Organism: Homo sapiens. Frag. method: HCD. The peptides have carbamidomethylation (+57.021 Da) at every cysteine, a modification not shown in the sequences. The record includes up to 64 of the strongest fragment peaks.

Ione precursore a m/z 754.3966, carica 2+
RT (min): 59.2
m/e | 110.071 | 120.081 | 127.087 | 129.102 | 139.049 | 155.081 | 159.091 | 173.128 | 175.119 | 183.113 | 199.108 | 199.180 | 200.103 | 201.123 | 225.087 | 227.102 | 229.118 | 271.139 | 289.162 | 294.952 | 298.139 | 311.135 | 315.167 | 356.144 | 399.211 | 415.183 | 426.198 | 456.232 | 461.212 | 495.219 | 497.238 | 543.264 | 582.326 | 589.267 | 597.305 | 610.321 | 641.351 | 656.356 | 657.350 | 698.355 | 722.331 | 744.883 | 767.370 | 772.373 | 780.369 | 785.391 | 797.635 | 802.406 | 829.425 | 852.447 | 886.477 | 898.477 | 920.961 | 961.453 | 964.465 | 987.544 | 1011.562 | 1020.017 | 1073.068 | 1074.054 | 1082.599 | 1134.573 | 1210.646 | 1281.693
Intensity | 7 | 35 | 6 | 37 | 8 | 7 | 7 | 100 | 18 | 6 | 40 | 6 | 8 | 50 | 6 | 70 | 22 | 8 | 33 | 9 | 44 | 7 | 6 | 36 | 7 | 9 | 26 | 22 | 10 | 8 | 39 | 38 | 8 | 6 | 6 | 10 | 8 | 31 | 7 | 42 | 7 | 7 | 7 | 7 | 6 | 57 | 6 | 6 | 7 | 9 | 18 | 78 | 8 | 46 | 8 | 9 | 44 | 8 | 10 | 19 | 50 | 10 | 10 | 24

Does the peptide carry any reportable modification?
No, there is none to report.

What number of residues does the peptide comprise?
14 residues long.

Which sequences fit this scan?
PEAQALLEISGHSR
Chance of being right: 99%

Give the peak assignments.
Imm-H	110.071
internal IS-28	173.128
y1	175.119
internal IS-18	183.113
a2	199.108
internal AQ	200.103
internal IS	201.123
b2	227.102
internal AQA	271.139
b3	298.139
y3	399.211
b4	426.198
y4	456.232
b5	497.238
y5	543.264
a6	582.326
b6	610.321
y12^2+	641.351
y6	656.356
y7-18	767.370
y7	785.391
b8	852.447
y8	898.477
y9	1011.562
y10	1082.599
y11	1210.646
y12	1281.693